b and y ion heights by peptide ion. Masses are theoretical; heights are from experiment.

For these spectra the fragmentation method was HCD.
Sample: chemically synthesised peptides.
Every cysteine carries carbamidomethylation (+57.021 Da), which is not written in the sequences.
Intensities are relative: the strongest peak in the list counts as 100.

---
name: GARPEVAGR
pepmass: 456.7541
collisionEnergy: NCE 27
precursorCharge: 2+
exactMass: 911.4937
masses: [628.3413,285.1670,402.2459,175.1190,738.3893,511.2623,681.3679,314.6743,129.0659,610.3307,303.1775,392.7249,531.2885,341.1876,305.6690,232.1404]
heights: [100,47,25,22,22,19,19,17,15,14,5,5,4,2,2,2]
ion: ["y6","b3","y4","y1","b8","b5","b7","y6++","b2","b6","y3","y7++","y5","b7++","b6++","y2"]

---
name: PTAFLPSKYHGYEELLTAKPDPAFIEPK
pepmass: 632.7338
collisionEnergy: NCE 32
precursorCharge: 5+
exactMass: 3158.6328
masses: [244.1656,633.3607,417.2133,1013.5302,657.3586,530.2973,810.8883,801.4505,270.1448,713.9006,199.1077,540.9279,486.2922,147.1128,867.4303,571.3162,497.9138,746.3670,373.2082,401.2289,787.0705,507.2687,600.3140,704.3978,627.3501,916.4775,606.8348,681.8457,834.9640,877.4549,899.4853,317.1840,187.1077,578.6226,773.3950,1141.6252,843.1005,923.9724,1010.0148,1142.5994,819.4214,716.3773,454.8995,243.6497,400.5451,381.5380,476.2695]
heights: [100,98,47,39,35,32,31,31,27,23,22,17,17,17,14,13,12,12,11,10,10,8,6,6,6,5,5,5,5,4,4,4,4,4,3,3,3,3,2,2,2,2,2,2,2,1,1]
ion: ["y2","y5","b4","y9","y12++","b5","b14++","y7","b3","y13++","b2","b14+++","y4","y1","b15++","y10++","b13+++","b13++","y3","y7++","b21+++","y9++","b11++","y6","b6","y8","y11++","b12++","y15++","y23+++","y16++","y5++","y3++","b15+++","y20+++","y10","b23+++","b16++","b18++","b10","b22+++","b19+++","b12+++","y4++","b11+++","b10+++","y13+++"]

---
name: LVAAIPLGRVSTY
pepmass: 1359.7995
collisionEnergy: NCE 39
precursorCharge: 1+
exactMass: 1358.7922
masses: [284.1969,355.2340,213.1598,892.4887,891.5775,283.1288,468.3181,182.0812,682.3519,625.3304,1178.7256,1005.5728,1076.6099,795.4359,1147.6470,370.1609,1077.6779]
heights: [100,52,50,11,7,5,4,4,3,3,2,2,1,1,1,1,1]
ion: ["b3","b4","b2","y8","b9","y2","b5","y1","y6","y5","b12","y9","y10","y7","y11","y3","b11"]

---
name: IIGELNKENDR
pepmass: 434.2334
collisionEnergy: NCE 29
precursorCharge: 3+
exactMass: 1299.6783
masses: [537.7623,594.3044,775.3693,533.2314,444.7303,661.3264,175.1190,888.4534,388.1883,227.1754,404.1888,509.2516,331.1668,1074.5175,290.1459,413.2395]
heights: [100,37,22,21,18,16,15,9,9,8,8,5,3,2,2,1]
ion: ["y9++","y10++","y6","y4","y7++","y5","y1","y7","y6++","b2","y3","y8++","y5++","y9","y2","b4"]

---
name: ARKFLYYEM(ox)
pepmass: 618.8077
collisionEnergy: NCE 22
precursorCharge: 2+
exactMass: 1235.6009
masses: [536.2847,166.0532,942.5196,779.4563,1071.5621,458.1591,616.3929,295.0958,621.2225,503.3089,471.7634,356.2405,734.3066,228.1455,1009.4699,881.3749,583.2892,390.2318]
heights: [100,90,85,80,79,58,54,48,31,13,11,9,8,7,7,4,3,2]
ion: ["b8++","y1","b7","b6","b8","y3","b5","y2","y4","b4","b7++","b3","y5","b2","y7","y6","y8++","b6++"]

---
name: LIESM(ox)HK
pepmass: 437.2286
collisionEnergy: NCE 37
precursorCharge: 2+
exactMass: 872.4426
masses: [147.1128,284.1717,227.1754,647.2817,518.2391,760.3658,431.2071]
heights: [100,53,35,33,22,17,10]
ion: ["y1","y2","b2","y5","y4","y6","y3"]

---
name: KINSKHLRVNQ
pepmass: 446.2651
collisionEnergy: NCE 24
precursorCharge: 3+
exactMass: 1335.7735
masses: [604.8466,383.7196,548.3045,595.8594,629.3729,147.0764,571.3562,766.4318,354.7112,516.2889,411.2532,491.2831,443.2613,286.1818,242.1863,538.8380,261.1194]
heights: [100,65,56,43,28,25,22,18,11,9,6,6,5,4,4,4,3]
ion: ["y10++","y6++","y9++","b10++","y5","y1","b5","y6","b6++","y4","b7++","y8++","b4","b5++","b2","b9++","y2"]

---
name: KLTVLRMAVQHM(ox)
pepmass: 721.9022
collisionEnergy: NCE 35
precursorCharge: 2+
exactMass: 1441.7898
masses: [1140.6921,303.1122,166.0532,1012.6336,639.3792,913.5652,242.1863,570.8497,1201.6180,711.4875,601.3126,506.8204,1001.5019]
heights: [100,73,68,52,19,17,16,16,12,12,10,9,8]
ion: ["b10","y2","y1","b9","b11++","b8","b2","b10++","y10","b6","y10++","b9++","y8"]

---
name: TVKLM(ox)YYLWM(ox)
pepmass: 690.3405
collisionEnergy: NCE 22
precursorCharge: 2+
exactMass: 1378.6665
masses: [352.1326,166.0532,1028.5485,1214.6278,465.2166,915.4645,589.3378,752.4011,1179.5577,628.2800,607.8176,791.3433,201.1234,1051.4628,442.3024,514.7779,329.2183,938.3787,458.2359]
heights: [100,84,75,48,29,26,19,18,18,15,13,13,12,8,6,6,4,4,3]
ion: ["y2","y1","b8","b9","y3","b7","b5","b6","y8","y4","b9++","y5","b2","y7","b4","b8++","b3","y6","b7++"]